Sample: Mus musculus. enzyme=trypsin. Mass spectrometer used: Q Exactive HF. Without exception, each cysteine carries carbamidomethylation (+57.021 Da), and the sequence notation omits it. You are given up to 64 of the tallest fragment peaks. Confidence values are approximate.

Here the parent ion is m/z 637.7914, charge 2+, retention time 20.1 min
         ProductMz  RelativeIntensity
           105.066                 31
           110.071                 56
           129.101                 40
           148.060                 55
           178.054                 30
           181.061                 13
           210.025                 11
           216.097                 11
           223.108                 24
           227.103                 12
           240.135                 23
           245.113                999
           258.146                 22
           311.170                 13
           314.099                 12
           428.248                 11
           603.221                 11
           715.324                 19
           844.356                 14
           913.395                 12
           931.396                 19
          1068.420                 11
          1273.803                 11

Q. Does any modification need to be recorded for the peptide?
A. Nope.

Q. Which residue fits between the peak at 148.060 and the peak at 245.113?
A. Here the gap is 97.053, a match for proline (P) with its residue mass of 97.053.

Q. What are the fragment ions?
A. y_1+ = 148.060; y_2-H2O+ = 227.103; b_2-H2O+ = 240.135; y_2+ = 245.113; b_2+ = 258.146; b_3-H2O+ = 311.170; b_4+ = 428.248; b_7+ = 715.324; b_8+ = 844.356; b_9-H2O+ = 913.395; b_9+ = 931.396

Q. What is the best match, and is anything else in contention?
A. KEAVGDDESVPE (prob. 99%)

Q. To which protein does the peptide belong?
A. Serine--tRNA ligase, cytoplasmic (Sars1, P26638), residues 71 to 82.